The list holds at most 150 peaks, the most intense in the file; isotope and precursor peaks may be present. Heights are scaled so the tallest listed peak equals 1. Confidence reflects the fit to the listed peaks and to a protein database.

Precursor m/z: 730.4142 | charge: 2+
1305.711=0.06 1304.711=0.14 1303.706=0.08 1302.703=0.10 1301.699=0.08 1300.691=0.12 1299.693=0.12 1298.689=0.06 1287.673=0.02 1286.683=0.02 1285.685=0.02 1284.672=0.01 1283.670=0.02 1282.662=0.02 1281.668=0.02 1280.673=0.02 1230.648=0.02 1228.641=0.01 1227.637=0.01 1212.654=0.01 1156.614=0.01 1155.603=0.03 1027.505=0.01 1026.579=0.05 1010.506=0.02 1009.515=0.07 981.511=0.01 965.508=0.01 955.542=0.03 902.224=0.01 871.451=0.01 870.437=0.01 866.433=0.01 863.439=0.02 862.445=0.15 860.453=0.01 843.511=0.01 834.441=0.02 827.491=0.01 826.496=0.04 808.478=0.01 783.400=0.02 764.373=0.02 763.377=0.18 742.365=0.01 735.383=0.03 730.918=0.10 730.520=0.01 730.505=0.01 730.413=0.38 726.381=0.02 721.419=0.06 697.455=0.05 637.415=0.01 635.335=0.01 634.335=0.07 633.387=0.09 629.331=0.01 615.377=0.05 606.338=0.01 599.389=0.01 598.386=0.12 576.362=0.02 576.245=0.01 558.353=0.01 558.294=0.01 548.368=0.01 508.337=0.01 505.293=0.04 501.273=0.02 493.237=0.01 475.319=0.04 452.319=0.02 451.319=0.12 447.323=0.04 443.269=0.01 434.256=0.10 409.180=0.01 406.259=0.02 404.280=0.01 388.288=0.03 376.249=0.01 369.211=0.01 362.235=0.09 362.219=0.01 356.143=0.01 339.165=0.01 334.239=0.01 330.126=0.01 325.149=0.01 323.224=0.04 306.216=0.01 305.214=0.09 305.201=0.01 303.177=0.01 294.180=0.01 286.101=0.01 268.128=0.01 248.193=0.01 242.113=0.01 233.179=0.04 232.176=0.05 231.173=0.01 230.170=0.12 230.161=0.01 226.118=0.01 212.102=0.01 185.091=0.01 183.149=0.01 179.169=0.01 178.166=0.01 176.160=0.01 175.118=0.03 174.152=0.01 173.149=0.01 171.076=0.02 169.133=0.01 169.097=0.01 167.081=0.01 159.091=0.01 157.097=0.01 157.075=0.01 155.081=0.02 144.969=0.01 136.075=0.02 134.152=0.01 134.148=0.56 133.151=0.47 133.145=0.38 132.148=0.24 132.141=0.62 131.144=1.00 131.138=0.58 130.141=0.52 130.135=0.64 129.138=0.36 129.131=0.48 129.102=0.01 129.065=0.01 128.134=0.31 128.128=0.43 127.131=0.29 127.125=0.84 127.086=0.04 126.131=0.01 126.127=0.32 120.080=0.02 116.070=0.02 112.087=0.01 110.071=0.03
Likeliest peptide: [+304.2071]-EAQ[+0.9840]EVFK[+304.2071]
Confidence in the match: 99%
Modifications: a TMTpro tag on the N-terminus, deamidation on Q3 and a TMTpro tag on K7 | Elemental formula: C54[13C]14H108N10[15N]4O20 | Error: -5.3 ppm | Cleavages seen: 6 of 6 | Protein match: Apolipoprotein B-100 (APOB, P04114) | Protein positions: 4279-4285 | Species: Homo sapiens | Order taken from the database: none
Annotated peaks:
451.32	y1
598.39	y2
697.46	y3
826.50	y4
955.54	y5
1026.58	y6
434.26	b1
505.29	b2
634.34	b3
763.38	b4
862.45	b5
1009.52	b6
406.26	a1
606.34	a3
735.38	a4
730.41	parent 2+
330.13	internal AQ[+0.9840]E
120.08	immonium F
305.21	cleaved tag
126.13	reporter
126.13	reporter
127.13	reporter
127.13	reporter
128.13	reporter
128.13	reporter
129.13	reporter
129.14	reporter
130.14	reporter
130.14	reporter
131.14	reporter
131.14	reporter
132.14	reporter
132.15	reporter
133.15	reporter
133.15	reporter
134.15	reporter
134.15	reporter
306.22	cleaved tag iso1
452.32	y1 iso1
599.39	y2 iso1
635.34	b3 iso1
730.92	parent 2+ iso1

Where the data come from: The biological material was derived from Homo sapiens. The protease here was trypsin. Note that the data were acquired on Orbitrap Exploris 480 with HCD fragmentation.